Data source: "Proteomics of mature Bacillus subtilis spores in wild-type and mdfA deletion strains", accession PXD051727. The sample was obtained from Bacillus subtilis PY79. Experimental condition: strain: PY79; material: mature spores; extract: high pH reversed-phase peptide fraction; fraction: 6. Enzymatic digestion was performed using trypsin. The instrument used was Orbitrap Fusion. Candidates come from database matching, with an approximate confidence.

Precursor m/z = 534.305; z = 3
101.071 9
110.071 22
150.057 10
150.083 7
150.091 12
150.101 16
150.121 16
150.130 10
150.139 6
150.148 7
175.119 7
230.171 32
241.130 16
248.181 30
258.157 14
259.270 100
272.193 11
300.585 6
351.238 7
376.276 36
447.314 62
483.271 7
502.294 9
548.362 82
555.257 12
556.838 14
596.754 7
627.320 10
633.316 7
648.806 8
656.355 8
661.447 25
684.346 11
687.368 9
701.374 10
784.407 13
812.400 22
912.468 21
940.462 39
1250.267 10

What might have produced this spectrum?
TRPQGSGQQLTAK[TMT6plex], 0.99

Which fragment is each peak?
{"376.276": "y1+", "447.314": "y2+", "548.362": "y3+", "661.447": "y4+", "258.157": "b2+", "483.271": "b4+", "627.320": "b6+", "684.346": "b7+", "812.400": "b8+", "940.462": "b9+", "241.130": "b2-NH3+", "784.407": "a8+", "912.468": "a9+", "555.257": "int PQGSGQ", "101.071": "imm(Q)", "230.171": "tag ion"}

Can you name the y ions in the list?
y1, y2, y3 and y4.

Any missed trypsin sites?
The peptide contains none.

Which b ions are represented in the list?
b2, b4, b6, b7, b8 and b9.

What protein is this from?
Coproporphyrinogen III oxidase (cgoX, P32397), residues 210 to 222.